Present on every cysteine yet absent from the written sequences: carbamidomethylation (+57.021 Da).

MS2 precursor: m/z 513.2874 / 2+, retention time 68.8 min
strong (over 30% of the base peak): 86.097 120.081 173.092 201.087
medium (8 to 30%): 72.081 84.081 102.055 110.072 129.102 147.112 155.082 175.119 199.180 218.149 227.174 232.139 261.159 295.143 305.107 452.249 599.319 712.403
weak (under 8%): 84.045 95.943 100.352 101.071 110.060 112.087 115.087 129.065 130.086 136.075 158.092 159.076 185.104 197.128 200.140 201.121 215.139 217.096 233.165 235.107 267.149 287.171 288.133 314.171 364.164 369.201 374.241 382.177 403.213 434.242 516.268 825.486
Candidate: AEIIFFSAK - secure
Mods: none
Backbone bonds with an ion: 6 of 8
Residues the ladder does not order: A1-E2, F6-S7
Peak annotations: 84.045 imm. E-H2O; 84.081 imm. K-NH3; 86.097 imm. L/I; 102.055 imm. E; 120.081 imm. F; 129.102 y1-H2O; 130.086 y1-NH3; 147.112 y1; 159.076 int. SA; 173.092 a2; 199.180 int. II-CO; 200.140 y2-H2O; 201.087 b2; 201.121 y2-NH3; 217.096 int. FS-H2O; 218.149 y2; 227.174 int. II; 233.165 int. IF-CO; 235.107 int. FS; 261.159 int. IF; 267.149 int. FF-CO; 287.171 y3-H2O; 295.143 int. FF; 314.171 b3; 364.164 int. FFS-H2O; 374.241 int. IIF; 382.177 int. FFS; 434.242 y4-H2O; 452.249 y4; 599.319 y5; 712.403 y6; 825.486 y7

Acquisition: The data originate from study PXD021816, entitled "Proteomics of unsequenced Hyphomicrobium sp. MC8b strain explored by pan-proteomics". Species sampled: Hyphomicrobium sp. MC8b. Sample conditions: strain: MC8b; material: cells; medium: mineral minimal medium; time: exponential phase; genome: PRJEB40967. The protein sample was treated with trypsin for digestion. Mass spectrometer used: Q Exactive HF.